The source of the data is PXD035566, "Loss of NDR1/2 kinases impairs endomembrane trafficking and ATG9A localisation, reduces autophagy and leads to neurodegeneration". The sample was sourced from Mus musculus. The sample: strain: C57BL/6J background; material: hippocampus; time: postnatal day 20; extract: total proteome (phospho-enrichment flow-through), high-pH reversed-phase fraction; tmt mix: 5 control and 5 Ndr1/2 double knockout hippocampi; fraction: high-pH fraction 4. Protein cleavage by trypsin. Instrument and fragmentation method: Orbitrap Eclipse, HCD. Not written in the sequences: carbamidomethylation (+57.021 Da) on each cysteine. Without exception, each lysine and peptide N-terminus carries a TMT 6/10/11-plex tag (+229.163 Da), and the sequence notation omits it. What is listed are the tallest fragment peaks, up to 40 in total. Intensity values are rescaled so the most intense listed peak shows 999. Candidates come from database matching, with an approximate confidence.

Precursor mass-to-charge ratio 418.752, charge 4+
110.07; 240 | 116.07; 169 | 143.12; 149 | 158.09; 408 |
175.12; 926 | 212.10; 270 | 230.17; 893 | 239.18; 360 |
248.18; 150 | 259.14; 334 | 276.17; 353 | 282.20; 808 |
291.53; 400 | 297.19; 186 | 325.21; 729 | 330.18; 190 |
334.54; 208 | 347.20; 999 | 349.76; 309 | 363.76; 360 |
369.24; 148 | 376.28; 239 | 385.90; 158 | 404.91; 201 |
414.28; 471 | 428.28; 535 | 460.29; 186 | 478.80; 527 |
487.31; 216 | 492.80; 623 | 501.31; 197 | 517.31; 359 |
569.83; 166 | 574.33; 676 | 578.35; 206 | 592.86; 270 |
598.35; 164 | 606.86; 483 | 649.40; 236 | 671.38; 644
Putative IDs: {"RKEEPGGLATR": "99%"}
Modifications: only the fixed ones
Molecular formula: C66[13C]8H128N20[15N]2O21
Theoretical neutral mass: 1670.9833 Da
Backbone bonds with an ion: 8 of 10
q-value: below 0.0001
Source protein: RasGAP-activating-like protein 1 (Rasal1, Q9Z268)
Protein's organism: Mus musculus
Residues whose order the peaks leave open: R1-E3
Explained peaks: [(347.20, "y3"), (175.12, "y1"), (230.17, "whole tag"), (574.33, "y6"), (671.38, "y7"), (492.80, "b4-NH3^2+"), (428.28, "b3-NH3^2+"), (606.86, "b7^2+"), (158.09, "y1-NH3"), (291.53, "b3^3+"), (363.76, "b2-NH3^2+"), (517.31, "y5"), (276.17, "y2"), (259.14, "y2-NH3"), (212.10, "int. PGG"), (334.54, "b4^3+"), (578.35, "b6^2+"), (404.91, "b7^3+"), (501.31, "b4^2+"), (330.18, "y3-NH3"), (460.29, "y4"), (569.83, "b6-NH3^2+"), (598.35, "b7-NH3^2+"), (385.90, "b6^3+")]